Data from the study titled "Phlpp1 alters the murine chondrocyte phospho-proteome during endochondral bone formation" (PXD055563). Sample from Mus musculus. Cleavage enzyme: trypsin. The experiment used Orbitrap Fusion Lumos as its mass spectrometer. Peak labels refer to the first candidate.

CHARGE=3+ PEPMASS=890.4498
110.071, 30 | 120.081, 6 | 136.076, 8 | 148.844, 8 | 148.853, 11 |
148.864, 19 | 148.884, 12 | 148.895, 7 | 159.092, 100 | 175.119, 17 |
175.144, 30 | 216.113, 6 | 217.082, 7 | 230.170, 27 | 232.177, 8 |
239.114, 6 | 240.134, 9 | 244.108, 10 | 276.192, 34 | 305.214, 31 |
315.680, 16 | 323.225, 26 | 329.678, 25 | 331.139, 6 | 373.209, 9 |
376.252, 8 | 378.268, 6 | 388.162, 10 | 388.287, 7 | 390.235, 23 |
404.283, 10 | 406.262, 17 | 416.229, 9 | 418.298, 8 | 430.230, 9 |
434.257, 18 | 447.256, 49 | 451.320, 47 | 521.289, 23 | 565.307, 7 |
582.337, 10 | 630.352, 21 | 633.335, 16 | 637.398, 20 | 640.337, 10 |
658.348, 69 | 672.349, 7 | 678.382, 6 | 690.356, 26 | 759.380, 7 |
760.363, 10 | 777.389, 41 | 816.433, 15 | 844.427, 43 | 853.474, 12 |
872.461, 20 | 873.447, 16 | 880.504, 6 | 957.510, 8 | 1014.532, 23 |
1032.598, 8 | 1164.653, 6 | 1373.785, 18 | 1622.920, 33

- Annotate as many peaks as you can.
  451.320	y1 +K[+304.2071]
637.398	y2 +W
853.474	y4 +SE
434.257	b1 +[+304.2071]-E
521.289	b2 +S
658.348	b3 +H
329.678	b3^2
844.427	b4 +W
957.510	b5 +I
1014.532	b6 +G
672.349	b9^2 +LTD
640.337	b3-H2O
406.262	a1
630.352	a3
816.433	a4
217.082	int. TD
110.071	imm. H
159.092	imm. W
305.214	tag ion

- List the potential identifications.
  [+304.2071]-ESHWIGLTDSEQESEWK[+304.2071]
Confidence: near certain, 99%
Other contenders: none found